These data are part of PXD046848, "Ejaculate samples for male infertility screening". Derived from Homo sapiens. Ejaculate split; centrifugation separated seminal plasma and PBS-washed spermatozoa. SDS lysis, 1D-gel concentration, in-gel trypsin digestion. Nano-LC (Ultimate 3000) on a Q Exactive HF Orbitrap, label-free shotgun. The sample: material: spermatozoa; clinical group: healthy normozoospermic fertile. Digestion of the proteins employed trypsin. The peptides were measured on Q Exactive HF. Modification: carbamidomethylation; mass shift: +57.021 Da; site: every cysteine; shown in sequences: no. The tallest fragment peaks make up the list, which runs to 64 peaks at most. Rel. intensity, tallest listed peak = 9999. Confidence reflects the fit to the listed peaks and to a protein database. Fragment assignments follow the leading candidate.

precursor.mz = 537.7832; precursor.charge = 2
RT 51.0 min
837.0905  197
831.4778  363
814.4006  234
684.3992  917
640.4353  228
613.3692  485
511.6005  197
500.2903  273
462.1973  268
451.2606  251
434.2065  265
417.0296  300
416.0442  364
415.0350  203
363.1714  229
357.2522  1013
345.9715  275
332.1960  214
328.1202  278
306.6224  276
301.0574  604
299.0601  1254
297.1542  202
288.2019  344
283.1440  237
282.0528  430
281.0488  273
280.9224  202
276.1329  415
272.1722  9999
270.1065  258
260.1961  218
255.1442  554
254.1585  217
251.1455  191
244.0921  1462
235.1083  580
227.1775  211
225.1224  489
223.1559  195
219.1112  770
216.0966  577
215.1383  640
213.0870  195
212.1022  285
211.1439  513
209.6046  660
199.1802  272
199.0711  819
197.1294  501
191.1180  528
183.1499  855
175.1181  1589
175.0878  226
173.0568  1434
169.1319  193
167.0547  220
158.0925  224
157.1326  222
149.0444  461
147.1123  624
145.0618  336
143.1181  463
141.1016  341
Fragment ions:
  175.12 y_1 +R
  272.17 y_2 +P
  500.29 y_4 +LD
  613.37 y_5 +L
  684.40 y_6 +A
  831.48 y_7 +F
  173.06 b_2 +N[Deamidated]G
  244.09 b_3 +A
  462.20 b_5 +FA
  158.09 y_1-NH3
  255.14 y_2-NH3
  145.06 a_2
  216.10 a_3
  434.21 a_5
  191.12 int. AF-CO
  199.18 int. LL-CO
  213.09 int. DP
  219.11 int. AF
  227.18 int. LL
  276.13 int. GAF
  332.20 int. FAL
First choice: N[Deamidated]GAFALLDPR - high
Modified residues: deamidation on N1 | Chemical formula: C48H75N13O15 | Monoisotopic mass: 1073.5506 Da | Precursor error: +1.2 ppm | Explained intensity: 56% | Backbone bonds with an ion: 7 of 9 | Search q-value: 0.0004 | Taxon: Homo sapiens | Neutral mass: 1073.552 Da | Residues the ladder does not order: N1-G2, L7-D8